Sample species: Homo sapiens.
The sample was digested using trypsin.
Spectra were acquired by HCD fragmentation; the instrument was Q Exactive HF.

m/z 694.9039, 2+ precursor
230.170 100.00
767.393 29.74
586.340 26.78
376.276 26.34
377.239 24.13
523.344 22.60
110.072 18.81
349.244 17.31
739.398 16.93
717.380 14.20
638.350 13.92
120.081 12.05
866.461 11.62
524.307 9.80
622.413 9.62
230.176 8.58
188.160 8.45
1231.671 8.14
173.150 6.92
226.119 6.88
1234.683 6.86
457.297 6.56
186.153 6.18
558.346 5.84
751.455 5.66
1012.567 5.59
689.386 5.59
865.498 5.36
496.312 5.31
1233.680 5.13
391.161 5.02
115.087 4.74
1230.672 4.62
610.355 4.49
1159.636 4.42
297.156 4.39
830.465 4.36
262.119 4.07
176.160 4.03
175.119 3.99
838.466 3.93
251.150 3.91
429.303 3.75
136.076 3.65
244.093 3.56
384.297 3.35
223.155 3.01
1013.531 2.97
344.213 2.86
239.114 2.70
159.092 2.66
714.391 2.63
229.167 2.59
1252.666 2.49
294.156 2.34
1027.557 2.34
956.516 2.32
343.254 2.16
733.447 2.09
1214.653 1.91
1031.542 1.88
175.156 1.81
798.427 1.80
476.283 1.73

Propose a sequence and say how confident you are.
[TMT6plex]-FFNEVFK[TMT6plex] 99%

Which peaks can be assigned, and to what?
376.28	y1
523.34	y2
622.41	y3
751.46	y4
865.50	y5
1012.57	y6
377.24	b1
524.31	b2
638.35	b3
767.39	b4
866.46	b5
1013.53	b6
733.45	y4-H2O
349.24	a1
496.31	a2
610.36	a3
739.40	a4
838.47	a5
391.16	internal FNE
120.08	imm F
230.17	cleaved tag